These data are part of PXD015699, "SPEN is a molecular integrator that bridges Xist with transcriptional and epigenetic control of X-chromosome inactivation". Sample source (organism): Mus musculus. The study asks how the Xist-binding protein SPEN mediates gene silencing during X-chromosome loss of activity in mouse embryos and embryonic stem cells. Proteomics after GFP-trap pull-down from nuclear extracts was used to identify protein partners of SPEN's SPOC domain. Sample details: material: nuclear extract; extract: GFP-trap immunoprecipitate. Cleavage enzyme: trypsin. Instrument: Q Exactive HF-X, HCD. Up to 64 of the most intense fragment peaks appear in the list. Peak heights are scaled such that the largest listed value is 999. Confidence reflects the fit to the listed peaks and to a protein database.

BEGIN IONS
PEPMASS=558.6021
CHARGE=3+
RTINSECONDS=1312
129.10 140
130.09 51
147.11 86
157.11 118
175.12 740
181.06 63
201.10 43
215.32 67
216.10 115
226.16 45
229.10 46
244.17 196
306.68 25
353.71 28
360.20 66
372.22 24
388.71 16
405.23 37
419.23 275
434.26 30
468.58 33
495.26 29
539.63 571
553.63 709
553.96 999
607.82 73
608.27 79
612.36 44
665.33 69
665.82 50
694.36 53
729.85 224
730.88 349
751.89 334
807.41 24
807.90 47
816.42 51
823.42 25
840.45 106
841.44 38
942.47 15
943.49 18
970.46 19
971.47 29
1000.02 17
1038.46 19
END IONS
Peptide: SQEDMSEPVRRDPK
Estimated probability: 90%
PTMs: none | Molecular formula: C67H112N22O26S | Bonds covered: 6 of 13 | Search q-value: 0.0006 | Taxon: Mus musculus | Measured neutral mass: 1672.784 Da | Order taken from the database: S1-Q2, M5-E7, P8-D12
Marked peaks:
mz,ion
729.85,y12^2+
244.17,y2
129.10,y1-H2O
216.10,b2
147.11,y1
607.82,y10^2+
665.33,y11^2+
130.09,y1-NH3
226.16,y2-H2O
434.26,y7^2+